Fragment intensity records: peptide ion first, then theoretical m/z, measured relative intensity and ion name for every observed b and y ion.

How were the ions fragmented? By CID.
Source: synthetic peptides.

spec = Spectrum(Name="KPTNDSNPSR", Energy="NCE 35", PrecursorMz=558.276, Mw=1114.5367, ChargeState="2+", productMz=[175.119, 226.155, 262.151, 322.156, 327.203, 338.156, 359.204, 379.177, 395.178, 427.704, 441.246, 471.220, 473.247, 494.228, 643.305, 675.306, 757.348, 789.349, 854.400, 890.396, 941.432, 987.449], intensity=[0.59, 0.43, 0.06, 0.27, 0.05, 0.01, 0.14, 0.11, 0.05, 0.20, 0.26, 0.27, 0.24, 0.59, 0.87, 0.04, 0.12, 0.11, 0.43, 0.13, 0.99, 1.00], ion=["y1+", "b2+", "y2+", "b6++", "b3+", "y6++", "y3+", "b7++", "y7++", "b8++", "b4+", "b9++", "y4+", "y9++", "b6+", "y6+", "b7+", "y7+", "b8+", "y8+", "b9+", "y9+"])

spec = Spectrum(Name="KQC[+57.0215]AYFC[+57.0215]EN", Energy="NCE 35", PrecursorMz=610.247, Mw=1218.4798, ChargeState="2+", productMz=[257.161, 262.103, 326.150, 399.684, 417.191, 422.134, 479.699, 488.229, 544.220, 569.202, 651.292, 732.266, 798.360, 803.303, 958.391, 963.333, 1087.434, 1091.392], intensity=[0.02, 0.08, 0.01, 0.03, 0.11, 0.46, 0.06, 0.32, 0.25, 0.75, 1.00, 0.28, 0.85, 0.11, 0.39, 0.10, 0.39, 0.01], ion=["b2+", "y2+", "b5++", "b6++", "b3+", "y3+", "b7++", "b4+", "b8++", "y4+", "b5+", "y5+", "b6+", "y6+", "b7+", "y7+", "b8+", "y8+"])

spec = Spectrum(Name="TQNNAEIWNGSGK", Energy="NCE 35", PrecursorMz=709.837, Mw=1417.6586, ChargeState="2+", productMz=[204.134, 230.114, 291.166, 344.156, 348.188, 381.201, 458.199, 462.231, 481.241, 529.237, 538.262, 595.283, 648.310, 658.279, 659.313, 761.394, 771.363, 890.437, 957.442, 961.474, 1071.485, 1075.517, 1128.507, 1189.560, 1215.539, 1272.560, 1317.618], intensity=[0.02, 0.16, 0.04, 0.04, 0.15, 0.01, 0.11, 0.38, 0.01, 0.22, 0.01, 0.06, 1.00, 0.14, 0.10, 0.61, 0.19, 0.62, 0.10, 0.36, 0.06, 0.22, 0.02, 0.85, 0.06, 0.01, 0.01], ion=["y2+", "b2+", "y3+", "b3+", "y4+", "y7++", "b4+", "y5+", "y9++", "b5+", "y10++", "y11++", "y6+", "b6+", "y12++", "y7+", "b7+", "y8+", "b8+", "y9+", "b9+", "y10+", "b10+", "y11+", "b11+", "b12+", "y12+"])

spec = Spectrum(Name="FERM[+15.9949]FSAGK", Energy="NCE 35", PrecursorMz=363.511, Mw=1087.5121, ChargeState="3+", productMz=[138.089, 147.113, 181.605, 204.134, 217.113, 255.140, 275.171, 277.118, 290.631, 328.657, 406.708, 407.681, 433.219, 443.200, 471.229, 471.711, 509.272, 580.255, 656.307, 727.323, 814.355, 885.392], intensity=[0.01, 0.05, 0.01, 0.11, 0.02, 0.02, 0.25, 0.15, 0.12, 0.01, 1.00, 0.20, 0.04, 0.02, 0.56, 0.34, 0.08, 0.05, 0.01, 0.01, 0.01, 0.01], ion=["y3++", "y1+", "y4++", "y2+", "b3++", "y5++", "y3+", "b2+", "b4++", "y6++", "y7++", "b6++", "b3+", "b7++", "y8++", "b8++", "y5+", "b4+", "y6+", "b5+", "b6+", "b7+"])

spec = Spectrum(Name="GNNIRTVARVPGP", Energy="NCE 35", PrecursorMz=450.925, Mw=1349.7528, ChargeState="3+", productMz=[172.072, 173.092, 263.161, 270.145, 278.154, 286.115, 298.679, 328.677, 348.214, 378.212, 398.737, 399.199, 413.730, 476.788, 491.781, 525.314, 533.330, 541.315, 555.300, 589.841, 590.352, 596.352, 618.352, 647.373, 656.347, 695.420, 755.416, 796.468, 826.453], intensity=[0.05, 0.03, 0.01, 0.11, 0.06, 0.02, 0.03, 0.02, 0.08, 0.72, 0.08, 0.08, 0.04, 0.23, 0.02, 0.07, 0.14, 0.31, 0.06, 0.01, 0.33, 1.00, 0.14, 0.01, 0.02, 0.03, 0.01, 0.04, 0.01], ion=["b2+", "y2+", "y5++", "y3+", "b5++", "b3+", "y6++", "b6++", "y7++", "b7++", "y8++", "b4+", "b8++", "y9++", "b9++", "y5+", "y10++", "b10++", "b5+", "b11++", "y11++", "y6+", "b12++", "y12++", "b6+", "y7+", "b7+", "y8+", "b8+"])

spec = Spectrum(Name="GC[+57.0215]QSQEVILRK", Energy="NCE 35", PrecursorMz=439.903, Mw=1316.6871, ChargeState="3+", productMz=[147.113, 208.653, 218.059, 265.195, 303.214, 314.729, 346.118, 379.250, 416.298, 433.150, 443.279, 486.795, 529.382, 550.825, 561.209, 586.298, 628.450, 630.840, 690.251, 757.493, 789.320, 885.552, 972.584], intensity=[0.01, 0.01, 0.09, 0.01, 0.01, 0.02, 0.01, 0.01, 0.02, 0.01, 0.01, 0.24, 0.02, 1.00, 0.01, 0.01, 0.01, 0.01, 0.02, 0.01, 0.01, 0.01, 0.01], ion=["y1+", "y3++", "b2+", "y4++", "y2+", "y5++", "b3+", "y6++", "y3+", "b4+", "y7++", "y8++", "y4+", "y9++", "b5+", "b10++", "y5+", "y10++", "b6+", "y6+", "b7+", "y7+", "y8+"])

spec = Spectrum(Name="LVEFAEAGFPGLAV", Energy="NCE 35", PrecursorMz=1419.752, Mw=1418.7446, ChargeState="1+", productMz=[456.282, 489.271, 560.308, 603.350, 660.372, 689.350, 731.409, 760.388, 817.409, 860.451, 931.488, 964.477, 1061.530, 1078.557, 1118.552, 1207.599, 1231.636, 1302.673], intensity=[0.06, 0.01, 0.01, 0.04, 0.02, 0.02, 0.04, 0.05, 0.10, 0.03, 0.02, 1.00, 0.02, 0.02, 0.06, 0.02, 0.72, 0.55], ion=["y5+", "b4+", "b5+", "y6+", "y7+", "b6+", "y8+", "b7+", "b8+", "y9+", "y10+", "b9+", "b10+", "y11+", "b11+", "y12+", "b12+", "b13+"])

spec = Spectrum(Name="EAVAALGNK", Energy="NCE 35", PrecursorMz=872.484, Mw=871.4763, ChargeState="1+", productMz=[261.156, 300.155, 318.177, 371.193, 431.261, 442.230, 502.298, 555.314, 573.336, 612.335, 672.404, 726.378, 743.441], intensity=[0.12, 0.02, 0.64, 0.09, 0.96, 0.45, 0.83, 0.64, 1.00, 0.33, 0.62, 0.22, 0.29], ion=["y2+", "b3+", "y3+", "b4+", "y4+", "b5+", "y5+", "b6+", "y6+", "b7+", "y7+", "b8+", "y8+"])

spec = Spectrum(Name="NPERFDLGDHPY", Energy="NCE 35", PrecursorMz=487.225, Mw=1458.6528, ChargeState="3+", productMz=[182.081, 212.103, 249.127, 266.114, 279.134, 294.624, 341.146, 351.166, 380.175, 408.680, 416.193, 436.717, 465.227, 482.214, 497.247, 531.220, 560.265, 588.241, 591.270, 624.786, 644.315, 673.312, 701.325, 759.342, 816.352, 872.426, 929.448, 963.421, 1044.474], intensity=[0.01, 0.07, 0.01, 0.01, 0.43, 0.08, 0.05, 0.29, 0.19, 0.04, 0.05, 0.34, 0.14, 0.04, 0.02, 0.26, 0.15, 1.00, 0.56, 0.58, 0.04, 0.47, 0.33, 0.09, 0.05, 0.01, 0.01, 0.01, 0.03], ion=["y1+", "b2+", "b4++", "y4++", "y2+", "y5++", "b3+", "y6++", "b6++", "y7++", "y3+", "b7++", "b8++", "y8++", "b4+", "y4+", "y9++", "y5+", "b10++", "y10++", "b5+", "y11++", "y6+", "b6+", "y7+", "b7+", "b8+", "y8+", "b9+"])

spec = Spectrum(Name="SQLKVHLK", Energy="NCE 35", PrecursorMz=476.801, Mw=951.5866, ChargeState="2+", productMz=[147.113, 216.098, 229.142, 260.197, 329.182, 347.206, 369.255, 397.256, 403.748, 433.285, 457.277, 496.324, 556.345, 624.419, 693.404, 737.503, 806.488, 865.562], intensity=[0.11, 0.61, 0.01, 0.22, 0.22, 0.06, 0.08, 0.21, 0.15, 0.10, 0.10, 0.37, 0.17, 0.51, 0.40, 1.00, 0.70, 0.01], ion=["y1+", "b2+", "b4++", "y2+", "b3+", "b6++", "y6++", "y3+", "b7++", "y7++", "b4+", "y4+", "b5+", "y5+", "b6+", "y6+", "b7+", "y7+"])